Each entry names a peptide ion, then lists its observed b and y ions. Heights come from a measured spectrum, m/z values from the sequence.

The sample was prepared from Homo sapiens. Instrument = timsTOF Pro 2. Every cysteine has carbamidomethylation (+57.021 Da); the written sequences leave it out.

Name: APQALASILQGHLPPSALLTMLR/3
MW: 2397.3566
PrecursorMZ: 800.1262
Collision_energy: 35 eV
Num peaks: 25
368.193 46 b4
481.277 34 b5
549.821 70 y10 2+
552.314 23 b6
594.330 100 b12 2+
650.872 55 b13 2+
699.399 60 b14 2+
703.403 42 y13 2+
746.459 11 y6
767.432 55 y14 2+
817.496 11 y7
823.974 51 y15 2+
865.514 48 b9
904.528 39 y8
924.032 68 y17 2+
959.551 74 y18 2+
993.573 23 b10
1001.581 29 y9
1016.093 36 y19 2+
1050.594 34 b11
1051.611 38 y20 2+
1098.634 35 y10
1115.641 64 y21 2+
1211.718 28 y11
1300.737 21 b13

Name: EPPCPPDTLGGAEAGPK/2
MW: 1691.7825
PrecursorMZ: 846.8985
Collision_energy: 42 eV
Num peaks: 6
484.186 64 b4
572.304 44 y6
678.292 100 b6
1112.558 59 y12
1209.611 24 y13
1369.642 58 y14

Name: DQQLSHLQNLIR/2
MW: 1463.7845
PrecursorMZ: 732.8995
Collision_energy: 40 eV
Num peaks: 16
244.093 77 b2
288.203 77 y2
372.151 76 b3
485.235 68 b4
515.330 89 y4
643.389 91 y5
709.326 69 b6
756.473 81 y6
822.410 39 b7
893.532 100 y7
950.469 33 b8
980.564 59 y8
1064.512 62 b9
1093.648 25 y9
1177.596 8 b10
1221.706 42 y10

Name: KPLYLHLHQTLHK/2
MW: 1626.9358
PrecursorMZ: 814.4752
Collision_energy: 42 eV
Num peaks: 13
284.172 100 y2
339.239 72 b3
498.303 42 y4
502.302 71 b4
615.386 40 b5
626.362 42 y5
752.445 45 b6
763.421 36 y6
876.505 62 y7
1002.588 35 b8
1013.564 39 y8
1126.648 50 y9
1402.795 37 y11

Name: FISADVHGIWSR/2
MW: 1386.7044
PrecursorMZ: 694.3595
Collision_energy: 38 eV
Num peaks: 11
348.192 39 b3
448.230 78 y3
534.256 44 b5
561.314 28 y4
618.336 28 y5
755.395 100 y6
770.383 32 b7
854.463 46 y7
969.490 46 y8
1040.527 45 y9
1127.559 55 y10

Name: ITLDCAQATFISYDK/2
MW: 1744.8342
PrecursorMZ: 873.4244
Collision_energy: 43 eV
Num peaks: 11
262.140 42 y2
443.250 37 b4
512.235 58 y4
625.319 80 y5
674.318 5 b6
772.388 33 y6
873.413 100 b8
873.435 51 y7
944.472 47 y8
1072.531 37 y9
1418.626 30 y12

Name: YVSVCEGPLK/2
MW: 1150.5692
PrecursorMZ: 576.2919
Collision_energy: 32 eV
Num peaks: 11
263.139 27 b2
357.250 30 y3
414.271 16 y4
543.314 19 y5
703.344 67 y6
795.334 20 b7
802.413 47 y7
889.445 100 y8
892.387 26 b8
988.513 27 y9
1005.471 18 b9

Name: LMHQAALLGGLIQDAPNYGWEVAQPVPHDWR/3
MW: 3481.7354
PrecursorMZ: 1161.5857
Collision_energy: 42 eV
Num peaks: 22
361.198 57 y2
476.225 63 y3
510.249 83 b4
581.286 20 b5
652.324 39 b6
710.337 100 y5
731.398 80 b14 2+
765.408 50 b7
766.916 85 b15 2+
788.886 35 y13 2+
872.464 31 b17 2+
878.492 54 b8
906.458 24 y7
935.513 95 b9
1011.484 63 y17 2+
1105.554 84 y9
1105.619 16 b11
1218.703 53 b12
1289.150 18 b24 2+
1303.133 50 y23 2+
1359.675 38 y24 2+
1532.825 31 b15

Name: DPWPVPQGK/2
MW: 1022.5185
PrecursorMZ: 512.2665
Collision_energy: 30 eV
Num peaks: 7
332.193 47 y3
399.166 100 b3
429.246 83 y4
528.314 53 y5
625.367 99 y6
811.446 38 y7
820.399 5 b7

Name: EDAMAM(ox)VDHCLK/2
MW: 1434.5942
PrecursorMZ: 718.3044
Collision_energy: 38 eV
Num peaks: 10
316.114 89 b3
420.228 77 y3
557.286 63 y4
672.313 100 y5
764.295 42 b7
771.382 45 y6
918.417 29 y7
989.454 48 y8
1120.495 51 y9
1191.532 46 y10

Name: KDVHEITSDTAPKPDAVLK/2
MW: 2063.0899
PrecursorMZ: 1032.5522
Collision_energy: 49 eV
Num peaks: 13
430.302 54 y4
480.257 100 b4
545.329 96 y5
609.299 53 b5
642.382 62 y6
722.383 43 b6
823.431 61 b7
867.530 88 y8
1025.490 49 b9
1039.615 62 y10
1342.721 22 y13
1455.805 51 y14
1634.802 54 b15

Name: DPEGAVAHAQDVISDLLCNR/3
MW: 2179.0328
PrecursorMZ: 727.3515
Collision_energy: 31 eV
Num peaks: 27
213.087 7 b2
449.193 46 y3
470.188 46 b5
495.755 50 y8 2+
546.241 66 b11 2+
562.277 100 y4
569.257 32 b6
595.775 65 b12 2+
652.318 60 b13 2+
675.361 31 y5
695.833 35 b14 2+
753.347 61 b15 2+
770.880 34 y13 2+
790.388 17 y6
806.399 41 y14 2+
848.390 18 b9
877.420 48 y7
891.452 61 y16 2+
919.963 28 y17 2+
976.448 19 b10
984.484 37 y18 2+
990.504 40 y8
1089.572 34 y9
1091.475 27 b11
1190.544 8 b12
1204.599 8 y10
1303.628 26 b13